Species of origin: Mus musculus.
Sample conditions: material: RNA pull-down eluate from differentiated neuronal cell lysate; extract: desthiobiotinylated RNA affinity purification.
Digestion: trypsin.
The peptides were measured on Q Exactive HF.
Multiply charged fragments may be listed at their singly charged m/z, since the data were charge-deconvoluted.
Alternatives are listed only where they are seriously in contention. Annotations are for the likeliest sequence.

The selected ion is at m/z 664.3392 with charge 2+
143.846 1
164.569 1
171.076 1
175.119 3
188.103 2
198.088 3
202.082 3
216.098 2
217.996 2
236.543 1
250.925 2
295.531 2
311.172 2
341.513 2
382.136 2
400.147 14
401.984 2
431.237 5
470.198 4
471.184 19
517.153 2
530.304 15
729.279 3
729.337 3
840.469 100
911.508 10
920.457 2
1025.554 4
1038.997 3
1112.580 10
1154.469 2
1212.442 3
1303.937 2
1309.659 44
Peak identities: 175.119 is y1+, 188.103 is a2+, 198.088 is b2-H2O+, 202.082 is internal SN, 216.098 is b2+, 311.172 is internal PNV, 400.147 is b4-NH3+, 431.237 is y4+, 470.198 is b5-H2O+, 471.184 is b5-NH3+, 530.304 is y5+, 840.469 is y8+, 911.508 is y9+, 1025.554 is y10+, 1112.580 is y11+
Ranking:
1) QSSNAPNVVNAAR	99%
Molecular formula: C53H90N20O20 | Calculated monoisotopic mass: 1326.6640 Da | Precursor mass error: -0.1 ppm | Explained intensity: 71% | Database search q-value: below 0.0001 | Protein match: Voltage-gated potassium channel subunit beta-1 (Kcnab1, P63143) | Taxon: Mus musculus | Neutral mass: 1326.664 Da